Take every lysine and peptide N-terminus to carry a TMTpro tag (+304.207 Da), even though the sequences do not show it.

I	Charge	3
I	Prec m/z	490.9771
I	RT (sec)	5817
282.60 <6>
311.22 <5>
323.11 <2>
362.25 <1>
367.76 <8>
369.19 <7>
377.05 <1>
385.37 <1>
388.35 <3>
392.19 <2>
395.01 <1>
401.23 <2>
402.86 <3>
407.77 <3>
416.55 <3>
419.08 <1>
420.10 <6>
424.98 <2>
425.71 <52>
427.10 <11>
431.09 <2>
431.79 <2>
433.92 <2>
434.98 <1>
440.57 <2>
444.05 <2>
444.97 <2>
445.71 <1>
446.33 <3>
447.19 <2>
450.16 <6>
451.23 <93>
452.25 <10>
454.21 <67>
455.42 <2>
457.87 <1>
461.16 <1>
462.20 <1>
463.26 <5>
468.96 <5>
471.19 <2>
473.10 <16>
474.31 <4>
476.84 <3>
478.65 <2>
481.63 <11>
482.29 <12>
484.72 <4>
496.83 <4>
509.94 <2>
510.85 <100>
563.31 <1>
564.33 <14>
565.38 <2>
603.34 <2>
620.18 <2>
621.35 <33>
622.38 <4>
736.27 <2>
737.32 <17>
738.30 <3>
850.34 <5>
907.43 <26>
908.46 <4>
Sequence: GFDILGIK
Confidence: almost certain
Other candidates: none in contention
Chemical formula: C57[13C]14H117N11[15N]4O17
Backbone bonds with an ion: 5 of 7
Protein match: Arginine--tRNA ligase, cytoplasmic (Rars1, Q9D0I9)
Measured neutral mass: 1469.909 Da
Residues the ladder does not order: G1-F2, D3-I4
What each peak is:
510.85	b7²⁺
451.23	y1
454.21	b6²⁺
425.71	b5²⁺
621.35	y3
907.43	b6
737.32	b4
564.33	y2
482.29	y6²⁺
452.25	y1 13C
367.76	y4²⁺
369.19	b4²⁺
282.60	y2²⁺
311.22	y3²⁺
850.34	b5
622.38	y3 13C
908.46	b6 13C
738.30	b4 13C
603.34	y3-H2O
565.38	y2 13C

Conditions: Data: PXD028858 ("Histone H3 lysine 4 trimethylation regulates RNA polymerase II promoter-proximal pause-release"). Biological source: Mus musculus. Recorded for this sample: strain: E14 embryonic stem cells, DPY30-mAID; material: cells; extract: immunoprecipitate; mixed conditions: vehicle (DMSO) 0 h and auxin 8 h; anti-RNA polymerase II and IgG control pull-downs. Proteins were proteolysed with trypsin. Data were collected with CID fragmentation on Orbitrap Fusion Lumos. Fragment masses are of low resolution, good to about 0.5 m/z.